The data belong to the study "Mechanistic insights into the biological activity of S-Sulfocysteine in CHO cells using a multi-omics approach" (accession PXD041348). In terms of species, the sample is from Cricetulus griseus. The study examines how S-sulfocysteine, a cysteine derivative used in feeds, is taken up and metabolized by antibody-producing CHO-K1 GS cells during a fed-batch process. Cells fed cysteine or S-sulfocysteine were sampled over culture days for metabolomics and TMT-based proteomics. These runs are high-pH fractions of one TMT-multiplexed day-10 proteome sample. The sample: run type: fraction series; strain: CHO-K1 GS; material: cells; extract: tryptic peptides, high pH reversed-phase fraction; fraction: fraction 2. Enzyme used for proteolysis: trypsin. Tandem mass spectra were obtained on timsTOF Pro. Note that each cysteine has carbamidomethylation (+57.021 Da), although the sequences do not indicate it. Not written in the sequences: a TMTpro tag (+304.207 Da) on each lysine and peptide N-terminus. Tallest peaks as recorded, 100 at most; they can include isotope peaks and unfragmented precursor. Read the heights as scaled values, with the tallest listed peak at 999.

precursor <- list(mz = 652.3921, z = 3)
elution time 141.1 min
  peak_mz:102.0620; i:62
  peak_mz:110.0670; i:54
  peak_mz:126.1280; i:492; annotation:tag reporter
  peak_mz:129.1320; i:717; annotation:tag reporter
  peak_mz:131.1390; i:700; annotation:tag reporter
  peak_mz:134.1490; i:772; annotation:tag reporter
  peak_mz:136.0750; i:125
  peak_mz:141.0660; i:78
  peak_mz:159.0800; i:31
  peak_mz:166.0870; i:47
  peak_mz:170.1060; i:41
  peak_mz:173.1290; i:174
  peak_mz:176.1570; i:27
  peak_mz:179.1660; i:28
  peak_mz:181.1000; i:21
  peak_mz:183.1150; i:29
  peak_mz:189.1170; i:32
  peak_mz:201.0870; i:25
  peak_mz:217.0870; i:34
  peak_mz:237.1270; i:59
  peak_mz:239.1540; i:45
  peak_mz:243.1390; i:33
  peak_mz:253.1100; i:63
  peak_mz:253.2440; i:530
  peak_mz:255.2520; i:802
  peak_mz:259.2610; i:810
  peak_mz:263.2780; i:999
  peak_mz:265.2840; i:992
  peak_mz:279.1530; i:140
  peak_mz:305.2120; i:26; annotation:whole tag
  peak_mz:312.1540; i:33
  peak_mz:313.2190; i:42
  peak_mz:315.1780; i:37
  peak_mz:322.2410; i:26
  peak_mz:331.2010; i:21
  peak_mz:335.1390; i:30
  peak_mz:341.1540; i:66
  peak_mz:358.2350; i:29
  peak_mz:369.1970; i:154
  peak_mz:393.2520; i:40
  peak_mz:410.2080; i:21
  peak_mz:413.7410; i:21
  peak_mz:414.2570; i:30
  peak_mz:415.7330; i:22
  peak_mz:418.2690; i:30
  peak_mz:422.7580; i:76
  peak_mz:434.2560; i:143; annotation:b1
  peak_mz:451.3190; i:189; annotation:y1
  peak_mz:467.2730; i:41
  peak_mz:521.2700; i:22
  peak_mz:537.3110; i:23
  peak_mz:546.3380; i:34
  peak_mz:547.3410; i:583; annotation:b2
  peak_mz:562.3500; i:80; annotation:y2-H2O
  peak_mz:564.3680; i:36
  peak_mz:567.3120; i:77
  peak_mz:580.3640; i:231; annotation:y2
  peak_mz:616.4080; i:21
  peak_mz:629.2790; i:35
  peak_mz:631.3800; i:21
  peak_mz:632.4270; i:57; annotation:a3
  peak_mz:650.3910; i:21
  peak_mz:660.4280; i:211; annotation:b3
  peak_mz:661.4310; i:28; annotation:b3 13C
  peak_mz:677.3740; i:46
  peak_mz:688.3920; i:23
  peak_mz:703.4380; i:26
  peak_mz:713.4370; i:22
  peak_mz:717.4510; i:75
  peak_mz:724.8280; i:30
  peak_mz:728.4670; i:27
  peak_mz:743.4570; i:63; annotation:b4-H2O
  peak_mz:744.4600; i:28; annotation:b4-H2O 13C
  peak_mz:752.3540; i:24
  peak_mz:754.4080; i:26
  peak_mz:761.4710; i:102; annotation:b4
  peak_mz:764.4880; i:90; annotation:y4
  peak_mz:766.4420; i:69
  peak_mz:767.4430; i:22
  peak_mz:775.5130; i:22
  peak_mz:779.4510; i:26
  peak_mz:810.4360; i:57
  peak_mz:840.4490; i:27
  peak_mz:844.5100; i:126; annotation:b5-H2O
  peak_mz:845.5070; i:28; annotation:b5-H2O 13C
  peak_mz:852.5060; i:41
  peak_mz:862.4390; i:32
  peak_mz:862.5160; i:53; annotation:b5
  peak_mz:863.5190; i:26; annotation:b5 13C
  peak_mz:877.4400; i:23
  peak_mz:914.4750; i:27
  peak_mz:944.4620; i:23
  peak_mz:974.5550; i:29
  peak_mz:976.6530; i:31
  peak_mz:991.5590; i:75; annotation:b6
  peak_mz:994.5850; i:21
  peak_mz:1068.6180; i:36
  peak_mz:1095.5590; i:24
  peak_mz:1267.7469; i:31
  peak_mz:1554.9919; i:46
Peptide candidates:
  ELITTELSLAEK (99%)
Chemical formula: C75[13C]14H153N15[15N]4O28; Error: +3.1 ppm; Backbone bonds with an ion: 9 of 11; Precursor neutral mass: 1954.154 Da; Residues whose order the peaks leave open: L7-S8, L9-A10